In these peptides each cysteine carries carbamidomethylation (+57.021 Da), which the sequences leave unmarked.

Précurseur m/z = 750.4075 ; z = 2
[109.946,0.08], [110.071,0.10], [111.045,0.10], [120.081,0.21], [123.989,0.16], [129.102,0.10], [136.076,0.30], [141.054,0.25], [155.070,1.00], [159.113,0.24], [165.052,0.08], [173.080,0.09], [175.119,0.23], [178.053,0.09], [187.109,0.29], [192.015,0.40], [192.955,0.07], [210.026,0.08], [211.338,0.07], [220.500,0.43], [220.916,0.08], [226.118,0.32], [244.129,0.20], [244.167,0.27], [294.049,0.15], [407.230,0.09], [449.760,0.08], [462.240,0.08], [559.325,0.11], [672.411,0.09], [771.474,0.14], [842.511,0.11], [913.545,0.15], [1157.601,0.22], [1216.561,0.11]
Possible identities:
- GSVVDEAAVLAALER (confidence 0.99)
Chemical formula: C64H110N18O23 | Monoisotopic mass: 1498.7991 Da | Mass error: +0.9 ppm | Cleavages seen: 8 of 14 | Observed mass: 1498.800 Da
Fragment annotation:
175.12: y1
226.12: b3-H2O
244.13: b3
559.33: y5
672.41: y6
771.47: y7
842.51: y8
913.55: y9
1157.60: y11

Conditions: Proteins were digested with trypsin. Run on Orbitrap Fusion. Fragment m/z values are singly charged equivalents where a charge could be assigned, and as recorded otherwise.